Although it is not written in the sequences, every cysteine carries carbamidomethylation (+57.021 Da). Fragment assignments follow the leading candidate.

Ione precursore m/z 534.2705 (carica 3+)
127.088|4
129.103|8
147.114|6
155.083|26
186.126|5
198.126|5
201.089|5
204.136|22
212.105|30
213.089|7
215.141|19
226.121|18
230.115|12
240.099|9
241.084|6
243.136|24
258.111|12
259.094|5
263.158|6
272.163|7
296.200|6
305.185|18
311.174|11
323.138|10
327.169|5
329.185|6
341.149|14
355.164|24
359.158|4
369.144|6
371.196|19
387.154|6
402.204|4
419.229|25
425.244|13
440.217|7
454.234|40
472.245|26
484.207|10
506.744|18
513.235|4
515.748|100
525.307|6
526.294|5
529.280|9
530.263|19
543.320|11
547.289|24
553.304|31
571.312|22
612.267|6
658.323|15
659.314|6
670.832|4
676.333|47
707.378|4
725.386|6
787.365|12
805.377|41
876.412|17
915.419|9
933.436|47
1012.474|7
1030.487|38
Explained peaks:
y1 +K 147.114
y2 +G 204.136
y3 +T 305.185
y4 +N 419.229
y5 +Q 547.289
y6 +E 676.333
y7 +E 805.377
y8 +A 876.412
y9 +G 933.436
y10 +P 1030.487
y10²⁺ 515.748
b2 +LE 243.136
b3 +Q 371.196
b4 +T 472.245
b5 +V 571.312
b7 +PG 725.386
y1-H2O 129.103
y2-H2O 186.126
y4-NH3 402.204
y5-H2O 529.280
y5-NH3 530.263
y6-H2O 658.323
y7-H2O 787.365
y9-H2O 915.419
y10-H2O 1012.474
y10-H2O²⁺ 506.744
y13-H2O²⁺ 670.832
b4-H2O 454.234
b5-H2O 553.304
b7-H2O 707.378
a2 215.141
a5 543.320
internal PG-CO 127.088
internal PG 155.083
internal AE 201.089
internal QT-H2O 212.105
internal PGA 226.121
internal QT 230.115
internal EQ-H2O 240.099
internal EE-H2O 241.084
internal EQ 258.111
internal EE 259.094
internal QTV-H2O 311.174
internal QTV 329.185
internal EQT-H2O 341.149
internal PGAE 355.164
internal EQT 359.158
internal EEQ-H2O 369.144
internal EEQ 387.154
internal PGAEE 484.207
internal PGAEEQ 612.267
Sequence: LEQTVPGAEEQNTGK [99%]
Modifications: none
Molecular formula: C66H109N19O27
Calculated mass: 1599.7740 Da
Organism: Homo sapiens

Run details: Material from Homo sapiens was analysed. Proteins were subjected to digestion with trypsin. Note that fragmentation was by HCD.